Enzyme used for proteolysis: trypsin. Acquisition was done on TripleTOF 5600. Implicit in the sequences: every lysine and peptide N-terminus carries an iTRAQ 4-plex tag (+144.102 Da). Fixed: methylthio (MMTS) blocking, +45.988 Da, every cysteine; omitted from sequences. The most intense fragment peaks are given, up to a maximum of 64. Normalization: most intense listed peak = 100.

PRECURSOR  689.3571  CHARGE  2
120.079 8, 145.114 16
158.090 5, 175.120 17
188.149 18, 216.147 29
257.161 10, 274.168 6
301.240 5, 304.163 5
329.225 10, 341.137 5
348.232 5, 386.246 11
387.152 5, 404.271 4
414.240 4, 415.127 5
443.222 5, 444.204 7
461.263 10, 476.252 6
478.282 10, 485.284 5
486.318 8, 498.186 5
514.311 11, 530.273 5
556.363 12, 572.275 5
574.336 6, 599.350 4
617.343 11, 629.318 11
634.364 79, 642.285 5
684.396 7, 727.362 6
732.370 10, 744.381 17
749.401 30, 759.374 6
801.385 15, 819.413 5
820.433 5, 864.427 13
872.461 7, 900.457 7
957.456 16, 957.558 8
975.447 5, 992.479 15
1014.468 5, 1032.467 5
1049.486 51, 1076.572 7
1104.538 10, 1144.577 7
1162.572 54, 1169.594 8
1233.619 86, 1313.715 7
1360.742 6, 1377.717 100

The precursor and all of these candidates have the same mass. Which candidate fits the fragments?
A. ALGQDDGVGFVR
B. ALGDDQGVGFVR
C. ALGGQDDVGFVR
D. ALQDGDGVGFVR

Answer: A, ALGQDDGVGFVR. Matches (b and y ions) = 15 for A, 12 for B, 11 for C and 11 for D.

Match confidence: 0.99
Assigned peaks: 120.079 is imm F | 158.090 is y1-NH3 | 175.120 is y1 | 188.149 is a1 | 216.147 is b1 | 257.161 is y2-NH3 | 301.240 is a2 | 304.163 is int. VGF | 329.225 is b2 | 386.246 is b3 | 387.152 is int. DDGV | 478.282 is y4 | 486.318 is a4 | 514.311 is b4 | 617.343 is y6-NH3 | 634.364 is y6 | 732.370 is y7-NH3 | 749.401 is y7 | 801.385 is b7 | 864.427 is y8 | 872.461 is a8 | 900.457 is b8 | 975.447 is y9-NH3 | 992.479 is y9 | 1032.467 is y10-NH3 | 1049.486 is y10 | 1104.538 is b10 | 1144.577 is y11-H2O | 1162.572 is y11 | 1377.717 is precursor